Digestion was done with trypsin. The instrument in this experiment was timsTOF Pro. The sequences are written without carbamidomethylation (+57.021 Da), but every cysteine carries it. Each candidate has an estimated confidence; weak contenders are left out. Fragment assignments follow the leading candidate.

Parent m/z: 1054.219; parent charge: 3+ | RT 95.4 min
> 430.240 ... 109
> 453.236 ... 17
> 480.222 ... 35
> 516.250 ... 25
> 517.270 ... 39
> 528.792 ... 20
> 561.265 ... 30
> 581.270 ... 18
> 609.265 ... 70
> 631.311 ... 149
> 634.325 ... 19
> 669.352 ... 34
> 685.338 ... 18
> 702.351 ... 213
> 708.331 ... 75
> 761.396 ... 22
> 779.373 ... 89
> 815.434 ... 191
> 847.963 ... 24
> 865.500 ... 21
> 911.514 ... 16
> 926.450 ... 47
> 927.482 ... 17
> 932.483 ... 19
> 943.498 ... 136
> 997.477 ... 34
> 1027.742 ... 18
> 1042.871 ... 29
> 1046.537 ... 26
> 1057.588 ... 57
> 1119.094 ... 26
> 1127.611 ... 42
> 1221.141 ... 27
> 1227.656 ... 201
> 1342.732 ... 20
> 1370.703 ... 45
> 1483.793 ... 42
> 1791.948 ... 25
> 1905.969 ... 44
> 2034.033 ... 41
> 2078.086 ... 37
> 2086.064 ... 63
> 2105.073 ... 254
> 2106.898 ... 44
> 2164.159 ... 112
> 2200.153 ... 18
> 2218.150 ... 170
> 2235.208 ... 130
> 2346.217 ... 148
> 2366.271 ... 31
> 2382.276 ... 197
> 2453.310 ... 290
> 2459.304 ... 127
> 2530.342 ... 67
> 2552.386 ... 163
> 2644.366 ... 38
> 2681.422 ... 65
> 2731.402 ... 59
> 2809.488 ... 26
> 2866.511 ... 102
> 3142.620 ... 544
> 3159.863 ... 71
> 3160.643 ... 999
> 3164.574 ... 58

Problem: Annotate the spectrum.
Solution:
- 430.240: y4
- 517.270: y5
- 631.311: y6
- 702.351: y7
- 815.434: y8
- 943.498: y9
- 528.792: y10++
- 1127.611: y11
- 1370.703: y13
- 1483.793: y14
- 911.514: y17++
- 2164.159: y20
- 2235.208: y21
- 2382.276: y22
- 2453.310: y23
- 2552.386: y24
- 2681.422: y25
- 2809.488: y26
- 2866.511: y27
- 480.222: b4
- 609.265: b5
- 708.331: b6
- 779.373: b7
- 926.450: b8
- 997.477: b9
- 1905.969: b17
- 2034.033: b18
- 2105.073: b19
- 2218.150: b20
- 2346.217: b21
- 2459.304: b22
- 2530.342: b23
- 2644.366: b24
- 2731.402: b25
- 2200.153: b20-H2O
- 1221.141: b22-H2O++
- 581.270: a5
- 3160.643: precursor

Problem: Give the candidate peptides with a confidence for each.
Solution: FFGQEVAFANIDKPIIDQALQLANSPSAR - 99%

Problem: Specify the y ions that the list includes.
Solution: y4, y5, y6, y7, y8, y9, y10, y11, y13, y14, y17, y20, y21, y22, y23, y24, y25, y26 and y27.